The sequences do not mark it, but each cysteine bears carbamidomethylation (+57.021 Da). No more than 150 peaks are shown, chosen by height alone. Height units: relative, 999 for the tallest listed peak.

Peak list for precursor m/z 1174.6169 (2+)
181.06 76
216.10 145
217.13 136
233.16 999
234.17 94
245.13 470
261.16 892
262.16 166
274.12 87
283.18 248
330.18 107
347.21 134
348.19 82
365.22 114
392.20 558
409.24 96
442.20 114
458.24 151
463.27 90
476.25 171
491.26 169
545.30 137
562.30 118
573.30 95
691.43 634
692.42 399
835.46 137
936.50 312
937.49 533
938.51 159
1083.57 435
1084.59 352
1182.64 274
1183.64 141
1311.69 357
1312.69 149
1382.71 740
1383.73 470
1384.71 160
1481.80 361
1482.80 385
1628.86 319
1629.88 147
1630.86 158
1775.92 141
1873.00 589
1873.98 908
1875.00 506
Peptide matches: {"FLSQPFFVAEVFTGSPGKYVK": 0.99}
Mods: none
Precursor mass error: -2.6 ppm
Share of listed intensity explained: 75%
Backbone bonds with an ion: 14 of 20
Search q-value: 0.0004
Residues the ladder does not order: F1-L2, G14-S15, P16-K18, Y19-K21
Labelled peaks: 216.10 [int SQ], 217.13 [int PF-CO], 233.16 [a2], 234.17 [a2 iso1], 245.13 [int PF], 261.16 [b2], 262.16 [b2 iso1], 283.18 [int PGK], 330.18 [b3-H2O], 348.19 [b3], 392.20 [int PFF], 409.24 [y3], 458.24 [b4-H2O], 476.25 [b4], 491.26 [int PFFV], 545.30 [a5], 562.30 [int PFFVA], 573.30 [b5], 691.43 [y6], 835.46 [y8], 936.50 [y9], 1083.57 [y10], 1084.59 [y10 iso1], 1182.64 [y11], 1183.64 [y11 iso1], 1311.69 [y12], 1312.69 [y12 iso1], 1382.71 [y13], 1383.73 [y13 iso1], 1481.80 [y14], 1482.80 [y14 iso1], 1628.86 [y15], 1775.92 [y16], 1873.00 [y17]

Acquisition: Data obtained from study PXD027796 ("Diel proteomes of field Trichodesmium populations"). Conditions of this sample: organism: Trichodesmium; material: colonies of mixed morphology; setting: open ocean surface, subtropical Atlantic; extract: SDS protein extract, tryptic digest. Proteolysis was carried out with trypsin. Measured on Q Exactive HF.